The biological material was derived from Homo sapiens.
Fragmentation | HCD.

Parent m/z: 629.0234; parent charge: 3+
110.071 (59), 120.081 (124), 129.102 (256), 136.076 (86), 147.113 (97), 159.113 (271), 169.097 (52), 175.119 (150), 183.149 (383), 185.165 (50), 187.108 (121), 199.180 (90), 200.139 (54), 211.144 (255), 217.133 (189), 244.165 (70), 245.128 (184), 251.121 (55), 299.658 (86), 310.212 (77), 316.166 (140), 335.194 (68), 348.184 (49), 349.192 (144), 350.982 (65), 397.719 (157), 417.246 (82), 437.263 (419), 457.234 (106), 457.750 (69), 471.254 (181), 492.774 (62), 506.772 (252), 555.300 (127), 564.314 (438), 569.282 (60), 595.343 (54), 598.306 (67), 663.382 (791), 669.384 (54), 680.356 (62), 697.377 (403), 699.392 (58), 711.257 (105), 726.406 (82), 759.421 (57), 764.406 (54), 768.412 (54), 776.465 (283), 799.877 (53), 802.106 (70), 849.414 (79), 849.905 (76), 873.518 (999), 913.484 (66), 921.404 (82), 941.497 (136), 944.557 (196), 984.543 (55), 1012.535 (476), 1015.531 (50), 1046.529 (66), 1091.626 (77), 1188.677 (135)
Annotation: 873.518: y7 | 663.382: y5 | 1012.535: b9 | 564.314: y4 | 437.263: y7^2 | 697.377: b6 | 183.149: int. PI-28 | 776.465: y6 | 211.144: int. PI | 506.772: b9^2 | 944.557: y8 | 217.133: int. PF-28 | 245.128: int. PF | 471.254: b8^2 | 397.719: b7^2 | 175.119: y1 | 349.192: b6^2 | 316.166: b3-17 | 941.497: b8 | 1188.677: y10 | 555.300: b10^2 | 120.081: immonium F | 299.658: b5^2 | 417.246: y3 | 310.212: int. PIV | 1091.626: y9 | 598.306: b5 | 680.356: b6-17 | 110.071: immonium H | 984.543: a9 | 669.384: a6 | 169.097: b2-17
Possible sequences:
#1 KGFHQVPFAPIVFIER - 0.99
Mods: none; Error: +3.9 ppm; Taxon: Homo sapiens